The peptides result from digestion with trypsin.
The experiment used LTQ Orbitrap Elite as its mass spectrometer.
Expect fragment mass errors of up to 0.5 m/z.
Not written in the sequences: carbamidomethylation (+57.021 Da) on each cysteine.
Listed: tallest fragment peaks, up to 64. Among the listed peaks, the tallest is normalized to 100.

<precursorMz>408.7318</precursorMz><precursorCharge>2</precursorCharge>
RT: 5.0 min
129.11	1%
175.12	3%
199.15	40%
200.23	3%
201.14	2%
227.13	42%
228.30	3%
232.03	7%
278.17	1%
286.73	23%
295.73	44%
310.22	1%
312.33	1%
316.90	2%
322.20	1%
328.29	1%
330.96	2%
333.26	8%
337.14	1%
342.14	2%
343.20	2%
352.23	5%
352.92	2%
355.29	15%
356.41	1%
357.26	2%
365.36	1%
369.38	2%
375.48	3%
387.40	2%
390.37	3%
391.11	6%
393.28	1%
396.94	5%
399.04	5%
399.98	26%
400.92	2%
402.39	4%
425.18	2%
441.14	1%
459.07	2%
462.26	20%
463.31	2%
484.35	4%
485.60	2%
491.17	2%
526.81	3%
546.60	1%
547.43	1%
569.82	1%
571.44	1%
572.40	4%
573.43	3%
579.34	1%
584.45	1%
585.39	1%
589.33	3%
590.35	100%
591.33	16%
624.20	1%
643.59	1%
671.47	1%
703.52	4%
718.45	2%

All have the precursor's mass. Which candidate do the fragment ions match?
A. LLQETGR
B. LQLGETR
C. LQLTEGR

(A)
b and y ions that find a matching peak: 12 for A, 6 for B and 7 for C.

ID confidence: very strong, 99%
Interpreted peaks: 175.12 -> y1; 199.15 -> a2; 227.13 -> b2; 286.73 -> y5-H2O++; 295.73 -> y5++; 333.26 -> y3; 352.23 -> y6++; 355.29 -> b3; 356.41 -> b3 iso1; 399.98 -> prec-H2O++; 462.26 -> y4; 463.31 -> y4 iso1; 484.35 -> b4; 572.40 -> y5-H2O; 590.35 -> y5; 591.33 -> y5 iso1; 703.52 -> y6